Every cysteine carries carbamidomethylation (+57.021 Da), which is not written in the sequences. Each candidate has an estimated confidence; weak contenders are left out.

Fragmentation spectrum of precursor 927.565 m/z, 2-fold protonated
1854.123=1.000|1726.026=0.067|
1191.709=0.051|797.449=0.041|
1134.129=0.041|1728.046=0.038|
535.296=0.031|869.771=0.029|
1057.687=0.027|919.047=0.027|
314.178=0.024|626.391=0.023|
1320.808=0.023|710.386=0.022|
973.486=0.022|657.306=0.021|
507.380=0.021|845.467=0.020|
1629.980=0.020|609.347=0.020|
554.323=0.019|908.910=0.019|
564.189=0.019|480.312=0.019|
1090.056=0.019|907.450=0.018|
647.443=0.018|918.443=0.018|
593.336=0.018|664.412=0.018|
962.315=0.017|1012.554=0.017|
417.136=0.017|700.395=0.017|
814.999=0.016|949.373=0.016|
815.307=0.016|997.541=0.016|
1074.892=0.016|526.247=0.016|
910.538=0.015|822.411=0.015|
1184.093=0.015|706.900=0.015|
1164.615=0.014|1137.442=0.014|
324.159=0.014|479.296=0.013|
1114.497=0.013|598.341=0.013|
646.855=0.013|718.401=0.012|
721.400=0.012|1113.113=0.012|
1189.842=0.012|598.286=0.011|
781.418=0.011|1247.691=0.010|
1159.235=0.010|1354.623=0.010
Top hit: KPPVLQPLALPPELSVR (high)
Mods: none
Calculated monoisotopic mass: 1853.1139 Da
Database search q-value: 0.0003
Source protein: Phosphoribosylformylglycinamidine synthase (Pfas, Q5SUR0)
Location: 645-661
Species: Mus musculus
Measured neutral mass: 1853.115 Da
Order not fixed by the main ion series: P3-Q6, P7-A9, E13-R17
Fragment matches: 626.391 -> b12^2, 700.395 -> y6, 797.449 -> y7, 814.999 -> y15^2, 910.538 -> y8, 919.047 -> p-NH3^2, 1057.687 -> b10, 1191.709 -> y11, 1726.026 -> y16, 1854.123 -> p

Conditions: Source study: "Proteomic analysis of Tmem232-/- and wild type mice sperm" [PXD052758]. Organism: Mus musculus. The sample: material: sperm from caudal epididymis; time: 8 weeks old; multiplexed genotypes: Tmem232 knockout and wild type. Digestion was done with trypsin. MS/MS acquired on timsTOF Pro. These are deconvoluted peaks, so an ion of higher charge, the precursor included, can appear at its 1+ m/z.